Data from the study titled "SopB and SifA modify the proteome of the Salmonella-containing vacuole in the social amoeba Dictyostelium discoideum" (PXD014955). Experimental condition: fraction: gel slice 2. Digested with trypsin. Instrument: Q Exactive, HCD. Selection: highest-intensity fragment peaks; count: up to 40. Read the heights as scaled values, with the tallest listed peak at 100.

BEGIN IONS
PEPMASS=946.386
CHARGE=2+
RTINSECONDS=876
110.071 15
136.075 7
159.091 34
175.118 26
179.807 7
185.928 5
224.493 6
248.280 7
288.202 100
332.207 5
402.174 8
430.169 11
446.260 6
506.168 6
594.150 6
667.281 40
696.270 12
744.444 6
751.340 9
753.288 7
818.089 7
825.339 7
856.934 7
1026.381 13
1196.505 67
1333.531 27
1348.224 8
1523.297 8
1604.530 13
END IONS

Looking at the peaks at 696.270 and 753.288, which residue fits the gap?
Here the gap is 57.018, a match for glycine (G) with its residue mass of 57.021.

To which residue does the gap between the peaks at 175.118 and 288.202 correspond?
A difference of 113.084 is observed; it matches leucine or isoleucine (L/I), residue mass 113.084.

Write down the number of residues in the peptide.
15 residues in total.

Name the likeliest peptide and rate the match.
[+42.0106]-SNWEHGLC[+57.0215]DC[+57.0215]TSDIR (confidence 0.99)

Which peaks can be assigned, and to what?
- 110.071: imm. H
- 159.091: imm. W
- 175.118: y1
- 288.202: y2
- 402.174: a3
- 430.169: b3
- 667.281: y11(2+)
- 696.270: b5
- 751.340: y6
- 753.288: b6
- 1026.381: y8
- 1196.505: y10

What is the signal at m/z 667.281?
The ion at m/z 667.281 is y11(2+), corresponding to the last 11 residues (HGLCDCTSDIR), charge 2+.

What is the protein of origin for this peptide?
Uncharacterized protein (DDB_G0275243, Q554H6, Dictyostelium discoideum), residues 2 to 16 (not unique: other genes encoding it, 1).

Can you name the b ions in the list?
b3, b5 and b6.